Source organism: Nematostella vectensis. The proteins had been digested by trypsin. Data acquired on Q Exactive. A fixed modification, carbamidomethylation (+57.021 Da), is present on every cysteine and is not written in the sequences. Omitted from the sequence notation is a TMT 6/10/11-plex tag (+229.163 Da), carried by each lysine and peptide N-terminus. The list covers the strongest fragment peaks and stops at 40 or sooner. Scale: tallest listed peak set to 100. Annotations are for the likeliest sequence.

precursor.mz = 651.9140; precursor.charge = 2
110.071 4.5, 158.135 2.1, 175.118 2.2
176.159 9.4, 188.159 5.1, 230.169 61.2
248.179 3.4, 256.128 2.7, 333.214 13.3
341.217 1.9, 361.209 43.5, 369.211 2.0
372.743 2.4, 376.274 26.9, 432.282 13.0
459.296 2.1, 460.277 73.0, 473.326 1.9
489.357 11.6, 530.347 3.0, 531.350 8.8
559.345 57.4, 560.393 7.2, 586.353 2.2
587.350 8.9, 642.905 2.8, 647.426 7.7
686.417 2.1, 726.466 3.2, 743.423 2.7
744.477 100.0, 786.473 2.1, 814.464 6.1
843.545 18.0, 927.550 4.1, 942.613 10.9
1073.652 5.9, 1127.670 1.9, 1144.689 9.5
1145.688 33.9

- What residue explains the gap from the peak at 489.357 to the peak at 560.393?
  For a gap of 71.036, the match is alanine (A), with residue mass 71.037.

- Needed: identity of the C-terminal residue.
  Lysine (K)

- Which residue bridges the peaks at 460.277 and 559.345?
  Gap: 99.068 | Match: valine (V) | Residue mass: 99.068

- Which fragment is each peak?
  744.477 is y5, 460.277 is b2, 230.169 is whole tag, 559.345 is b3, 361.209 is b1, 376.274 is y1, 843.545 is y6, 333.214 is a1, 432.282 is a2, 489.357 is y2, 942.613 is y7, 531.350 is a3, 647.426 is y4, 560.393 is y3, 814.464 is b6, 927.550 is b7, 726.466 is y5-H2O, 642.905 is parent-H2O++, 256.128 is internal PSA, 743.423 is b5, 372.743 is y5++, 786.473 is a6, 369.211 is internal PSAL

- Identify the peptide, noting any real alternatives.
  MVVPSALK
Confidence: 0.99

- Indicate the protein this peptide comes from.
  Large ribosomal subunit protein uL13 (NEMVEDRAFT_v1g188032, A7SBZ8), residues 118 to 125.

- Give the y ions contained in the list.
  y1, y2, y3, y4, y5, y6 and y7.

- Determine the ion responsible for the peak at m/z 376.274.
  The annotation at m/z 376.274 is y1, which stands for the last residue (K), charge 1+.

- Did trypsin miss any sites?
  There are none.